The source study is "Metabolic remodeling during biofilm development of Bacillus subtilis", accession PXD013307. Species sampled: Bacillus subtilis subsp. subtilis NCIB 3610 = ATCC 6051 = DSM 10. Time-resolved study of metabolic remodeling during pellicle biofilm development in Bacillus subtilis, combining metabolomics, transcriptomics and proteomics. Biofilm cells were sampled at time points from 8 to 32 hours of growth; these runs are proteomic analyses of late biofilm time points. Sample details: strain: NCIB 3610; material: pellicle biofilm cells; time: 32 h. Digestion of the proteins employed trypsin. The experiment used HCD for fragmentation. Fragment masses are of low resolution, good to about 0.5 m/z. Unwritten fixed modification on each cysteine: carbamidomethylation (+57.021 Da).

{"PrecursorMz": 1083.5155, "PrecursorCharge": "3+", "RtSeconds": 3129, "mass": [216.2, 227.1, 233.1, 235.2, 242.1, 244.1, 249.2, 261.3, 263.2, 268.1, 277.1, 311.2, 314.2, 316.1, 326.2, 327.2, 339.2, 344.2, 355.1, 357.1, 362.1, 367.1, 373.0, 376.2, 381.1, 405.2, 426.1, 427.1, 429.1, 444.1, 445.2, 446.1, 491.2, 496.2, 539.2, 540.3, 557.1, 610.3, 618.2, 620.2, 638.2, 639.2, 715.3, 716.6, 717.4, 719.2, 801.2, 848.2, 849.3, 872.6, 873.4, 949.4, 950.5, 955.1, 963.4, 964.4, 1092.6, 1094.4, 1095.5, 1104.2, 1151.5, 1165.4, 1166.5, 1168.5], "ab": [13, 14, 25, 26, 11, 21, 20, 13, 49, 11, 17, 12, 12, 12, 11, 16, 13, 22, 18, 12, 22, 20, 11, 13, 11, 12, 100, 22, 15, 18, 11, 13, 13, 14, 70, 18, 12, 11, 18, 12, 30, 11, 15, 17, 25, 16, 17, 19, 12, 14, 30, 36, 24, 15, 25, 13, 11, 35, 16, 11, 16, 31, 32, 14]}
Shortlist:
#1 DFYLVYIQSKPDPYSPGLAMDETGQNSGR [0.99]
Modifications: none
Chemical formula: C144H214N36O48S
Precursor error: +3.5 ppm
Backbone bonds with an ion: 13 of 28
Protein match: Bacillopeptidase F (bpr, P16397)
Identified fragments:
263.2 → b2
426.1 → b3
427.1 → b3 isotope
539.2 → b4
540.3 → b4 isotope
610.3 → a5
618.2 → y6
620.2 → b5-18
638.2 → b5
639.2 → b5 isotope
719.2 → y7
801.2 → b6
848.2 → y8
849.3 → y8 isotope
963.4 → y9
964.4 → y9 isotope
1094.4 → y10
1095.5 → y10 isotope
1104.2 → y21^2+
1165.4 → y11
1168.5 → y22^2+